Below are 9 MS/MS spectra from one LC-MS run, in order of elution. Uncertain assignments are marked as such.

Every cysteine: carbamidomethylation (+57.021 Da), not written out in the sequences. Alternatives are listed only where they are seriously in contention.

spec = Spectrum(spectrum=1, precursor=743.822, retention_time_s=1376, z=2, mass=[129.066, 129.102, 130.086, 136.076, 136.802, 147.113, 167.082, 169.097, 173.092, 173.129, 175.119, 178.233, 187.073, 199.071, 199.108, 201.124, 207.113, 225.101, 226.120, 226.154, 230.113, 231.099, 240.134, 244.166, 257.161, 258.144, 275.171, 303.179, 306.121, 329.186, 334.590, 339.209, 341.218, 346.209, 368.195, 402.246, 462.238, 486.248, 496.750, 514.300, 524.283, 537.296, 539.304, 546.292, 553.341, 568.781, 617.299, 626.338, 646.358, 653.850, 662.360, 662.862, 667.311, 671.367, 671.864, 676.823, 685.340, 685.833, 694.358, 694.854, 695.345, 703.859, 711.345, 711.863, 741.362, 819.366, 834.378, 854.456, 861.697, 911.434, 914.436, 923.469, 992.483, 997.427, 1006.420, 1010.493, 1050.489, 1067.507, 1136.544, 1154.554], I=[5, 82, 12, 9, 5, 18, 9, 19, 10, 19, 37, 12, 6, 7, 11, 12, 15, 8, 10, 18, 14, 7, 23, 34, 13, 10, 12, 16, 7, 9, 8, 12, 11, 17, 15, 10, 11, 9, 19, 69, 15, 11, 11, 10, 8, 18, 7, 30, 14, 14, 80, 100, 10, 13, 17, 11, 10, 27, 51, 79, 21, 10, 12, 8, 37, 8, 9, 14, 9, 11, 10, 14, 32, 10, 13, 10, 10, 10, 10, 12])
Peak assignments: 175.119 (y(1)+), 741.362 (y(6)+), 626.338 (y(5)+), 303.179 (y(2)+), 207.113 (a(2)+), 923.469 (y(8)-H3PO4+), 854.456 (y(7)+), 1154.554 (y(11)-H3PO4+), 539.304 (y(4)+), 462.238 (y(8)-H3PO4++), 402.246 (y(3)+), 1067.507 (y(10)-H3PO4+), 1010.493 (y(9)-H3PO4+)
Potential peptides:
* FSSGSS[Phospho]IDSHVQR	98%

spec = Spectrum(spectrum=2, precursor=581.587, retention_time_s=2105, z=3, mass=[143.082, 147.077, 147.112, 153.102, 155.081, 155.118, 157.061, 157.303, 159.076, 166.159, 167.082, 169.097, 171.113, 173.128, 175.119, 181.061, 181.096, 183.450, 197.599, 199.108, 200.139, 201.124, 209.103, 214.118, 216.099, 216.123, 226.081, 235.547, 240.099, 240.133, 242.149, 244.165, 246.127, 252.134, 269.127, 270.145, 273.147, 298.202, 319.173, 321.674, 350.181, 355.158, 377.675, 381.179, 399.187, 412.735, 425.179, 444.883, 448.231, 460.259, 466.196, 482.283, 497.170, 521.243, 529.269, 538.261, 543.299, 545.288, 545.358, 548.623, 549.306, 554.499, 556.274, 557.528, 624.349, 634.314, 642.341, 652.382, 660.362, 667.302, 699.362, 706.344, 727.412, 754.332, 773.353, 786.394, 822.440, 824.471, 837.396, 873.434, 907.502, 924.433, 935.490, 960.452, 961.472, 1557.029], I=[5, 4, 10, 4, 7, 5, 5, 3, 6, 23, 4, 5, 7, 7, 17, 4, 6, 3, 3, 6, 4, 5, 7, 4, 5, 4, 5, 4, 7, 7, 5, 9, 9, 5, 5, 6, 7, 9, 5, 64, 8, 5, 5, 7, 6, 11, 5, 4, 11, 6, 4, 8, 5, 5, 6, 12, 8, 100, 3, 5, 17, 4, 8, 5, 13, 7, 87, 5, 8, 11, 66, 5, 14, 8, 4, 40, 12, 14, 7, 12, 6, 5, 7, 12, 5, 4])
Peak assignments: 545.288 (y(4)+), 642.341 (y(5)+), 699.362 (y(6)+), 321.674 (y(5)++), 786.394 (y(7)+), 175.119 (y(1)+), 873.434 (y(8)+), 960.452 (y(9)+), 448.231 (y(3)+), 350.181 (y(6)++), 556.274 (b(6)-H3PO4+), 273.147 (y(4)++), 155.081 (internal GP), 159.076 (b(2)+), 269.127 (b(3)-H2O+), 252.134 (internal GPP), 216.099 (internal SQ)
Potential peptides:
* ASQSS[Phospho]LESSSGPPCIR	55%
* ASQS[Phospho]SLESSSGPPCIR	35%
The fragments leave the site open.

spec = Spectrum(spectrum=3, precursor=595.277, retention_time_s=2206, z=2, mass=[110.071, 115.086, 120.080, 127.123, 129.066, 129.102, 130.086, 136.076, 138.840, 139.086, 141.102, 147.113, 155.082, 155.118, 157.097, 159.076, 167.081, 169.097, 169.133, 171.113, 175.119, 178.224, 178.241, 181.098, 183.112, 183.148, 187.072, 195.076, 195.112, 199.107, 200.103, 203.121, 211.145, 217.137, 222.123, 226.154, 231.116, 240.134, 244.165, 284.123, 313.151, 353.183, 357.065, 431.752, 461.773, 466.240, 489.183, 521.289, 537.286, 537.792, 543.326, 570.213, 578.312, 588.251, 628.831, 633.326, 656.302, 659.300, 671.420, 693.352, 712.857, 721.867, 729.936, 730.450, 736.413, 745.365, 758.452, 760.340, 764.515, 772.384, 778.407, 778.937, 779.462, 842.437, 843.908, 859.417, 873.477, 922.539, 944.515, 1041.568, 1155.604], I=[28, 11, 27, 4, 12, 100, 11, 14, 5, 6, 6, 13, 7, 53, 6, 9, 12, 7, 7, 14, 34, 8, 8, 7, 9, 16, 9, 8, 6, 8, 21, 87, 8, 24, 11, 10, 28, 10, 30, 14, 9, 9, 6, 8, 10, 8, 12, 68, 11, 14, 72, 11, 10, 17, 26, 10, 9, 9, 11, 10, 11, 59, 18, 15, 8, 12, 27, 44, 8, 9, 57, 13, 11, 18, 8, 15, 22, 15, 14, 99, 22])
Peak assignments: 760.340 (y(6)+), 175.119 (y(1)+), 200.103 (b(3)+), 588.251 (y(4)+), 859.417 (y(7)+), 136.076 (Imm-Y), 489.183 (y(3)+), 129.066 (b(2)+), 659.300 (y(5)+)
Potential peptides:
* GAAMVTAVAY[Phospho]R	90%
Likely also present: VMLGETNPADSKPGTIR/3 at m/z 595.98, with 231.116 (b(2)+), 543.326 (y(5)+), 671.420 (y(6)+), 758.452 (y(7)+), 873.477 (y(8)+), 944.515 (y(9)+), 1041.568 (y(10)+)

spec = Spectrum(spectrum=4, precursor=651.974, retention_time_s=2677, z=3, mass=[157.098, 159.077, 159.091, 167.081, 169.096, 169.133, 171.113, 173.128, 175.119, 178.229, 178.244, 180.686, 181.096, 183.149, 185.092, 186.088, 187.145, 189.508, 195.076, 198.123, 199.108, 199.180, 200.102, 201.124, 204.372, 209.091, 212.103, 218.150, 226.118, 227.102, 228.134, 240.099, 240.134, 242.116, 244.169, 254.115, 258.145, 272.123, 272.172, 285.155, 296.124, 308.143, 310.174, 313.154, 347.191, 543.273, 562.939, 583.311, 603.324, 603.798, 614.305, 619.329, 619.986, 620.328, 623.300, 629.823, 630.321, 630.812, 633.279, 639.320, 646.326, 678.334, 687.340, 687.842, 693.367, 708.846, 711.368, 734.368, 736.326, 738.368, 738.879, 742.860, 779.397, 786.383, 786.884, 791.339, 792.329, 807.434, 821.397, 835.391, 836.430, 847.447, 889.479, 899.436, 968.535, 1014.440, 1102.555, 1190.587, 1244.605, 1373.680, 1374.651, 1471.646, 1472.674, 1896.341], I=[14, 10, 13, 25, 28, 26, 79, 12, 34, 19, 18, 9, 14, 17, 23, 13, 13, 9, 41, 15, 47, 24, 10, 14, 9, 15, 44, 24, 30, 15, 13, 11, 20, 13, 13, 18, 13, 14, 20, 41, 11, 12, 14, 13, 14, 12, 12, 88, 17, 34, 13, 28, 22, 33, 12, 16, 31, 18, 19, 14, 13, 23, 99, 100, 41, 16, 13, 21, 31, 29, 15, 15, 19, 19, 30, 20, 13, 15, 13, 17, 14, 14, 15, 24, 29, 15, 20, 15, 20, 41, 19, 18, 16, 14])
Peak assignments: 687.842 (y(13)-H3PO4++ M+1), 687.340 (y(13)-H3PO4++), 171.113 (b(2)+), 1373.680 (y(13)-H3PO4+), 285.155 (b(3)+), 736.326 (y(13)++), 786.884 (y(15)-H3PO4++ M+1), 218.150 (y(2)+), 734.368 (y(7)+), 1102.555 (y(10)-H3PO4+), 786.383 (y(15)-H3PO4++), 254.115 (internal PSS-H2O), 1471.646 (y(13)+), 1014.440 (y(9)+), 347.191 (y(3)+), 847.447 (y(8)+), 310.174 (y(6)++), 201.124 (y(2)-NH3+), 272.123 (internal PSS), 258.145 (y(5)-NH3++), 159.091 (Imm-W)
Potential peptides:
* AVNPTPSSWS[Phospho]LDSGKEAK	85%
* AVNPTPSS[Phospho]WSLDSGKEAK	10%
The fragments leave the site open.

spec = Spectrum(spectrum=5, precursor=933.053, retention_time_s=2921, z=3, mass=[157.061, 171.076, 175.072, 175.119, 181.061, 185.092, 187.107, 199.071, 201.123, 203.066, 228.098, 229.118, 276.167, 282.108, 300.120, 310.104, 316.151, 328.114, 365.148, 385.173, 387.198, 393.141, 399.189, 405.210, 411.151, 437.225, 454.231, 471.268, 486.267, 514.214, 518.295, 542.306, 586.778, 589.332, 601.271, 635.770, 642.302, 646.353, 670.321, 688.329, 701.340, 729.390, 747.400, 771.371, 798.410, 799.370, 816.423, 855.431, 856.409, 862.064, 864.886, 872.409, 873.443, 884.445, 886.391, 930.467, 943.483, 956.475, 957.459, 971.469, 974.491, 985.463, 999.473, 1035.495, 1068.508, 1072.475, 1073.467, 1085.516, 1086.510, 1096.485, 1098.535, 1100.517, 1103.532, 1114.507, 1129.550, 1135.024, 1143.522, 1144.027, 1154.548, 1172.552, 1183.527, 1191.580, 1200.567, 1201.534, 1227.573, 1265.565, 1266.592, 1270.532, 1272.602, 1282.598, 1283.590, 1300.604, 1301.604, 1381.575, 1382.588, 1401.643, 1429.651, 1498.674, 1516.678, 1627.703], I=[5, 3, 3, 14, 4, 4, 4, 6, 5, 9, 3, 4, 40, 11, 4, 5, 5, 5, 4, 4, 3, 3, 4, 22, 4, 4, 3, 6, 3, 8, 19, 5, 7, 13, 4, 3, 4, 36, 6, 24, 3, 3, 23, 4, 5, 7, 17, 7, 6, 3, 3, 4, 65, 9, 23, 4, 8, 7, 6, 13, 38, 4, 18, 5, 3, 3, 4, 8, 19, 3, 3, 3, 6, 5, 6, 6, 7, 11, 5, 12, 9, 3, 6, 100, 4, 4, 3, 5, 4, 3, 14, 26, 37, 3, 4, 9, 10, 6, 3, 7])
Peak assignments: 1201.534 (b(11)+), 873.443 (y(9)-H3PO4+), 276.167 (y(2)+), 974.491 (y(10)-H3PO4+), 1301.604 (b(12)+ M+1), 646.353 (y(6)+), 1300.604 (b(12)+), 688.329 (b(6)+), 747.400 (y(7)+), 405.210 (y(3)+), 1086.510 (b(10)+), 518.295 (y(4)+), 816.423 (y(8)-H3PO4+), 1283.590 (b(12)-NH3+), 175.119 (y(1)+), 971.469 (b(9)+), 589.332 (y(5)+), 1429.651 (b(13)+), 203.066 (b(2)+), 1183.527 (b(11)-H2O+), 1401.643 (a(13)+), 943.483 (a(9)+), 514.214 (b(5)-H2O+), 1627.703 (b(15)-H3PO4+), 670.321 (b(6)-H2O+), 1498.674 (b(14)-H3PO4+), 1103.532 (y(11)-H3PO4+), 316.151 (b(3)+), 201.123 (internal IS), 1270.532 (y(12)-H3PO4+), 437.225 (y(9)-H3PO4++), 399.189 (internal PSVD), 187.107 (internal SV), 601.271 (b(11)++), 872.409 (b(8)+), 185.092 (internal PS), 1272.602 (a(12)+), 385.173 (b(4)-H2O+), 229.118 (internal DI), 729.390 (y(7)-H2O+), 175.072 (a(2)+), 1072.475 (y(10)+), 635.770 (y(12)-H3PO4++), 387.198 (y(3)-H2O+), 486.267 (internal ISER), 1282.598 (b(12)-H2O+), 1068.508 (b(10)-H2O+), 864.886 (b(16)-H3PO4++)
Potential peptides:
* SDISERPSVDDVES[Phospho]ETGS[Phospho]TGALETR	98%

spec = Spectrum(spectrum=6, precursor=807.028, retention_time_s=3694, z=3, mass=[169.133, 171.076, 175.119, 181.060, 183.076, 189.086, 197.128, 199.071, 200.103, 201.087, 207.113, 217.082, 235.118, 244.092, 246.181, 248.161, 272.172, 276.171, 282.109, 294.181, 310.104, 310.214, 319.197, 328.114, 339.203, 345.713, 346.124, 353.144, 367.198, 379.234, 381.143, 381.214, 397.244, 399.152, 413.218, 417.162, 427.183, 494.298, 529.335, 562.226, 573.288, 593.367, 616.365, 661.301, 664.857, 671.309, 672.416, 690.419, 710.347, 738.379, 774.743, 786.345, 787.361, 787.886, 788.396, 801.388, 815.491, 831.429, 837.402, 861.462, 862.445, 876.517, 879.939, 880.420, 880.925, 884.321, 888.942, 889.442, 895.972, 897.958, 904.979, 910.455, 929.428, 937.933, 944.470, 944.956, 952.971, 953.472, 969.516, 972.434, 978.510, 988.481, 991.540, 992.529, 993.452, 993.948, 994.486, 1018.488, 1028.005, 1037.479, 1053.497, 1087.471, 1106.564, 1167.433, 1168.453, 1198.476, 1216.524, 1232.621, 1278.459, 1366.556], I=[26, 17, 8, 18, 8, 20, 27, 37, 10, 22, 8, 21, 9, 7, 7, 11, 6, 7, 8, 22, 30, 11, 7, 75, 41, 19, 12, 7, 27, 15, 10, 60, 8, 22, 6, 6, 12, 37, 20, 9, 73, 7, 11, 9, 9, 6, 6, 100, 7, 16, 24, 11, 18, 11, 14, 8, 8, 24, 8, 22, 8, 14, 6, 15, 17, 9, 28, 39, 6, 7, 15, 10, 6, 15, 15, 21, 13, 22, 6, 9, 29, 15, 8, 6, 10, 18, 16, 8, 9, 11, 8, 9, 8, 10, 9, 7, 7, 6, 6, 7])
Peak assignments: 690.419 (y(6)+), 328.114 (b(3)-H2O+), 381.214 (y(3)+), 889.442 (y(17)-H3PO4++ M+1), 199.071 (b(2)-H2O+), 494.298 (y(4)+), 888.942 (y(17)-H3PO4++), 197.128 (internal VP), 169.133 (internal VP-CO), 831.429 (y(16)-H3PO4++), 294.181 (y(2)+), 201.087 (internal EA), 953.472 (y(18)-H3PO4++ M+1), 399.152 (b(4)-H2O+), 217.082 (b(2)+), 189.086 (a(2)+), 345.713 (y(6)++), 787.361 (y(14)++), 993.948 (y(18)-NH3++ M+1), 880.925 (y(16)++ M+1), 738.379 (y(14)-H3PO4++), 937.933 (y(17)++), 988.481 (y(19)-H3PO4++), 880.420 (y(16)++), 876.517 (y(8)+), 952.971 (y(18)-H3PO4++), 346.124 (b(3)+), 1037.479 (y(19)++), 310.214 (internal PVI), 993.452 (y(18)-NH3++), 200.103 (internal AQ), 397.244 (internal PVIS), 1106.564 (y(10)+), 991.540 (y(9)+), 183.076 (internal EA-H2O), 244.092 (internal QD), 593.367 (y(5)+), 276.171 (y(2)-H2O+), 1232.621 (y(12)-H3PO4+), 417.162 (b(4)+)
Potential peptides:
* ESEAQDSVSRGS[Phospho]DDSVPVISFK	55%
* ESEAQDSVS[Phospho]RGSDDSVPVISFK	45%
The fragments leave the site open.

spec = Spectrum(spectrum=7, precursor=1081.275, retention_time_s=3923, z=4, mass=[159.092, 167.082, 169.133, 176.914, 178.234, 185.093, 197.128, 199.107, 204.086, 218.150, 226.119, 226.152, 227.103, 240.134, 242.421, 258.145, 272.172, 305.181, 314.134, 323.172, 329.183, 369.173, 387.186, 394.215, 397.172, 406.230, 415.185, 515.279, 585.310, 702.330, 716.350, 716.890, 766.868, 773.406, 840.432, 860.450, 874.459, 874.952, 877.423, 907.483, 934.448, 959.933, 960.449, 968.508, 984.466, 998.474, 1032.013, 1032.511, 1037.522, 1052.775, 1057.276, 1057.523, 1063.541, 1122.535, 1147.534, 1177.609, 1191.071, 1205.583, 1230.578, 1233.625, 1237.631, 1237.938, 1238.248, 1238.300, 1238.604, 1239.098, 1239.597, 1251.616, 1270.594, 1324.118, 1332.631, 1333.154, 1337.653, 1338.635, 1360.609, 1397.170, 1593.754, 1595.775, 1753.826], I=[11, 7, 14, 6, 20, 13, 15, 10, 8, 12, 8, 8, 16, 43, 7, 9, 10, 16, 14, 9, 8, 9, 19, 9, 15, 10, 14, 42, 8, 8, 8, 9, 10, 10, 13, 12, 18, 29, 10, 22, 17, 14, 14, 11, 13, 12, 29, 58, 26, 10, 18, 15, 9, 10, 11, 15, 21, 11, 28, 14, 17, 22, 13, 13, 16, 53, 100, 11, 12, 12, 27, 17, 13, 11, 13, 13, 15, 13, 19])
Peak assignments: 1239.597 (y(23)++ M+1), 1032.511 (y(19)++ M+1), 1239.098 (y(23)++), 240.134 (b(2)-H2O+), 515.279 (b(4)+), 1032.013 (y(19)++), 1230.578 (y(23)-NH3++), 1037.522 (b(9)-H3PO4+), 907.483 (y(9)+), 387.186 (b(3)+), 1753.826 (y(16)+), 874.459 (b(15)-H3PO4++), 305.181 (y(3)+), 1593.754 (y(15)+), 1177.609 (y(12)+), 314.134 (internal PSE), 415.185 (internal PSET), 1233.625 (b(11)-H3PO4+), 185.093 (b(3)-H2O++), 1337.653 (y(13)+), 840.432 (b(7)+), 218.150 (y(2)+), 968.508 (b(8)+), 159.092 (Imm-W), 877.423 (y(16)++), 406.230 (y(4)+), 716.890 (b(13)-H3PO4++), 369.173 (b(3)-H2O+), 258.145 (b(2)+), 329.183 (internal KAE)
Potential peptides:
* KEEKPEVQS[Phospho]PVKAEWPSETPVLCQQCGGRPGVTFTSAK	90%

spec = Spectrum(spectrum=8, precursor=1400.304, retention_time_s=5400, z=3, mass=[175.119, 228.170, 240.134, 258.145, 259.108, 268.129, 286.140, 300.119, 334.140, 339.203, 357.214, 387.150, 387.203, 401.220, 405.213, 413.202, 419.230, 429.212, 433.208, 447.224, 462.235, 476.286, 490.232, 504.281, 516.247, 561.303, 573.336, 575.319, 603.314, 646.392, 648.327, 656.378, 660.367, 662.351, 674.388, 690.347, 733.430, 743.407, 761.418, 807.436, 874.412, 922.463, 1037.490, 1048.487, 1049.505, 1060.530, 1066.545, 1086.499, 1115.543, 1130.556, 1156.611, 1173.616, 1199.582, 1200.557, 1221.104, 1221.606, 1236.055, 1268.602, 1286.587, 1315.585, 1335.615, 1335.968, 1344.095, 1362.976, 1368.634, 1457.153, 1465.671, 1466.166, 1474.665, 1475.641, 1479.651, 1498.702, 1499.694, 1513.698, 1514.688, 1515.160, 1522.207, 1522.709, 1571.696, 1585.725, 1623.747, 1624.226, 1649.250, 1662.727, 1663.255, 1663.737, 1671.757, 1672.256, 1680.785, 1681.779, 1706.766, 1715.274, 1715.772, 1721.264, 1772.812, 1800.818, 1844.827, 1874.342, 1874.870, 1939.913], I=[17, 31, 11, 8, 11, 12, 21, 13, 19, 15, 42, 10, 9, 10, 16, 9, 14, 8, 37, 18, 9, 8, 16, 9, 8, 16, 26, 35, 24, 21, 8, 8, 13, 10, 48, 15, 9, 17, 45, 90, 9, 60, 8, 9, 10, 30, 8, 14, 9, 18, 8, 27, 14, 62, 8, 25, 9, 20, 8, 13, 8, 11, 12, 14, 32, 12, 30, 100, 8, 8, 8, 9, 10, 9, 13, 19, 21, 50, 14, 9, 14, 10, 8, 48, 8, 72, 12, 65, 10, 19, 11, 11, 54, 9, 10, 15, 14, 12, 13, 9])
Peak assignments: 1663.737 (y(28)-NH3++), 1672.256 (y(28)++), 1715.772 (y(29)++), 1268.602 (b(12)-H2O+), 1515.160 (b(26)-H2O++), 175.119 (y(1)+), 1623.747 (y(14)-H2O+), 1344.095 (b(23)++), 1457.153 (y(24)++), 1706.766 (y(29)-H2O++), 662.351 (y(6)+), 1236.055 (y(20)++), 874.412 (y(8)-H2O+), 387.203 (y(7)-H2O++), 1663.255 (y(28)-H2O++), 1037.490 (y(9)-H2O+), 1286.587 (b(12)+)
Potential peptides:
* AHFKVGESSEDVALEEETIY[Phospho]ENEGFRPYTEDTLSAR	40%
* AHFKVGESSEDVALEEETIYENEGFRPY[Phospho]TEDTLSAR	20%
The fragments leave the site open.

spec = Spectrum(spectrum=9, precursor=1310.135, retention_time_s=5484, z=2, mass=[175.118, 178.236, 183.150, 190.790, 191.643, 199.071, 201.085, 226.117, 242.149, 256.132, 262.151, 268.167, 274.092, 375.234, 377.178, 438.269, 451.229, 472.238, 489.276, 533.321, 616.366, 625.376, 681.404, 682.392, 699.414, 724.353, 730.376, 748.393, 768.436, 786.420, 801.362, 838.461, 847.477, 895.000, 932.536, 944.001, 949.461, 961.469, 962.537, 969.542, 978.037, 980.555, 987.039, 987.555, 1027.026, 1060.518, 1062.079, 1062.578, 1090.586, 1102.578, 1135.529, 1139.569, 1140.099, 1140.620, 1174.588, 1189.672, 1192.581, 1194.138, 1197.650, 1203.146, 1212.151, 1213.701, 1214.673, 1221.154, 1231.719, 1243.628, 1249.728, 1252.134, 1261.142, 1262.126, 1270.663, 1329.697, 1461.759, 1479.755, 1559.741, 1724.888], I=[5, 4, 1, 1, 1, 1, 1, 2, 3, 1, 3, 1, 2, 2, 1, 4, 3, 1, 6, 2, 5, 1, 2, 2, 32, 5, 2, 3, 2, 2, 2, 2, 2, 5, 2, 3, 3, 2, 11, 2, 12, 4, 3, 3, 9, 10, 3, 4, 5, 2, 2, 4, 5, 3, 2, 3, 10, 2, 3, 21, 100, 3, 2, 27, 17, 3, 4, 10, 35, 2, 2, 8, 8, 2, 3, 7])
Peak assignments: 1261.142 (precursor-H3PO4++), 699.414 (y(6)+), 1231.719 (y(11)-H3PO4+), 962.537 (y(9)-H3PO4+), 1060.518 (y(9)+), 1192.581 (b(13)-H3PO4+), 1027.026 (y(18)-H3PO4++), 1461.759 (b(15)-H3PO4+), 1329.697 (y(11)+), 489.276 (y(4)+), 175.118 (y(1)+), 895.000 (y(16)-H3PO4++), 438.269 (internal PINL), 1139.569 (y(21)-H3PO4++), 1559.741 (b(15)+), 262.151 (y(2)+), 748.393 (b(9)-H3PO4+), 451.229 (b(6)-H2O+), 375.234 (y(3)+), 838.461 (y(15)-H3PO4++), 682.392 (y(6)-NH3+), 768.436 (y(7)-H3PO4+), 226.117 (b(3)-H2O+), 681.404 (y(6)-H2O+)
Potential peptides:
* GSVGPAPS[Phospho]LSELDLRPPS[Phospho]PINLSR	80%
* GS[Phospho]VGPAPSLSELDLRPPS[Phospho]PINLSR	20%
The fragments leave the site open.

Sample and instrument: Biological source: Mus musculus. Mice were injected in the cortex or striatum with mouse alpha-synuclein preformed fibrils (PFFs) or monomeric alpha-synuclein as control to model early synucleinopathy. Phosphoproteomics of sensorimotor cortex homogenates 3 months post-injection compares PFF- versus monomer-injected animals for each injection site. Proteins were digested with trypsin. The peptide ions were fragmented by HCD; the mass spectrometer was Orbitrap Fusion Lumos.